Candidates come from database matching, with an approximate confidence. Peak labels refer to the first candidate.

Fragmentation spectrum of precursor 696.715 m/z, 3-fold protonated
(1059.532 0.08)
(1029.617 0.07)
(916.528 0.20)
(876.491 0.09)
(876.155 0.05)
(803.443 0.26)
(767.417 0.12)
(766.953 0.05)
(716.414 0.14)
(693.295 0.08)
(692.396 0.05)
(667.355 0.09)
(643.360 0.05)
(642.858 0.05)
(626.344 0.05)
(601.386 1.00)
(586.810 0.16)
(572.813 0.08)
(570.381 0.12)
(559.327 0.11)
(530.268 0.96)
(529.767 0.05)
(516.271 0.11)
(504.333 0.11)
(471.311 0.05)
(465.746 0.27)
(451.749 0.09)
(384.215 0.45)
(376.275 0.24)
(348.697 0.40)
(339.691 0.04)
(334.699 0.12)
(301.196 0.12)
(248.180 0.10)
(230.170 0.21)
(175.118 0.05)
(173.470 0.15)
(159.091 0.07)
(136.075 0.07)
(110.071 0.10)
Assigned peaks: 110.07 is imm H; 136.08 is imm Y; 230.17 is intact tag; 301.20 is y3^2; 339.69 is b4-H2O^2; 348.70 is b4^2; 376.28 is y1; 384.22 is b5^2; 465.75 is b6^2; 504.33 is y2; 530.27 is b7^2; 559.33 is b3; 586.81 is b8^2; 601.39 is y3; 716.41 is y4; 767.42 is b5; 803.44 is y5; 916.53 is y6; 1029.62 is y7; 1059.53 is b7
Proposed peptide: (tmt)-ELSHAYEILSDPQK(tmt), probability 0.99
Modifications: a TMT 6/10/11-plex tag on the N-terminus and a TMT 6/10/11-plex tag on K14
Molecular formula: C88[13C]8H152N20[15N]2O29
Calculated mass: 2087.1305 Da
Intensity explained: 77%
Cleavages seen: 11 of 13
Protein's organism: Chaetomium thermophilum
Neutral mass: 2087.123 Da
Stretches of unproven order: E1-S3

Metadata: This one is from Thermochaetoides thermophila. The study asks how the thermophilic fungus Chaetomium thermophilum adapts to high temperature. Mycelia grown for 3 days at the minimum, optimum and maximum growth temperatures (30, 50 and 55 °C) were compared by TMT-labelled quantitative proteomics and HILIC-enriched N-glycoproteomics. Sample conditions: strain: CGMCC 3.17990; material: mycelium; medium: CCM medium; time: 3 days growth; temperature: 30, 50 and 55 °C mixed in one TMT set; fraction: 15. Proteins were digested with trypsin. Mass spectrometer Q Exactive Plus, fragmentation HCD.